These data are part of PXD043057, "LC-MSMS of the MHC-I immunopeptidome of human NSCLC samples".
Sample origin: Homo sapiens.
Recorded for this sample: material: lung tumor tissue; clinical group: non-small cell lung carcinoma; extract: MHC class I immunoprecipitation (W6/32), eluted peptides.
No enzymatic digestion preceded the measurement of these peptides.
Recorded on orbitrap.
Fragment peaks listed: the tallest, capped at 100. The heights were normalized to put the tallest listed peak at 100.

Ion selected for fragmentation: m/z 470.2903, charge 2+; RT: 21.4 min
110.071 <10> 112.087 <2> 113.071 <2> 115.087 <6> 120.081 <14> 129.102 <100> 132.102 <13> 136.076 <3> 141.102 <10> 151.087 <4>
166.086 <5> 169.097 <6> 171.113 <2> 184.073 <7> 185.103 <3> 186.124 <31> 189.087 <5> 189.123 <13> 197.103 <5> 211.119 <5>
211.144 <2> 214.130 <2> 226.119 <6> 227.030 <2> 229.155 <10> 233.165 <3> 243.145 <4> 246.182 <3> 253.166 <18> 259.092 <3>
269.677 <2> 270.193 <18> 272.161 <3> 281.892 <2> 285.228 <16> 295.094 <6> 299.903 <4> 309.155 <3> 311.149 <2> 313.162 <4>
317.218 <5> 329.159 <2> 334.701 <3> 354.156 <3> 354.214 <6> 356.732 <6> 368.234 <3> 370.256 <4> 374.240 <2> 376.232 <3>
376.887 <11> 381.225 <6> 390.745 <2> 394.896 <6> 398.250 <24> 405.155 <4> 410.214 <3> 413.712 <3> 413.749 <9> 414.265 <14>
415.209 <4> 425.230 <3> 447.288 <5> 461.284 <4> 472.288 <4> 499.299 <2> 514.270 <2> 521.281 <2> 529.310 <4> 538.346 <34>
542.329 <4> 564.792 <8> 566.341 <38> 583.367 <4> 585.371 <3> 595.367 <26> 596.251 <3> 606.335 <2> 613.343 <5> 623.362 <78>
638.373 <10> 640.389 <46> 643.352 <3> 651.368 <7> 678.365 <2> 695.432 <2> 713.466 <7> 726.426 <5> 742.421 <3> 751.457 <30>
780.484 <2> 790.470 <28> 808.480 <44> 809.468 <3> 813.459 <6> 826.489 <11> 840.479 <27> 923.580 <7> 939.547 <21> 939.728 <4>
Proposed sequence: IRQAPGKGL, favoured; alternatively IRQPAGKGL, outside chance
Neutral mass: 938.566 Da
Matched peaks (top candidate): 132.10: y1, 189.12: y2, 317.22: y3, 374.24: y4, 542.33: y6, 826.49: y8, 413.75: y8 2+, 270.19: b2, 398.25: b3, 566.34: b5, 623.36: b6, 751.46: b7, 376.23: b7 2+, 808.48: b8, 171.11: y2-H2O, 809.47: y8-NH3, 253.17: b2-NH3, 381.23: b3-NH3, 606.34: b6-NH3, 790.47: b8-H2O, 370.26: a3, 538.35: a5, 595.37: a6, 780.48: a8, 461.28: parent-H2O 2+, 226.12: int(APG), 243.15: int(GKG), 354.21: int(APGK), 112.09: Imm-R-NH3
Apparently also in the isolation window: KAVNPGRSL [z=2] - 529.31: y5, 643.35: y6, 742.42: y7, 813.46: y8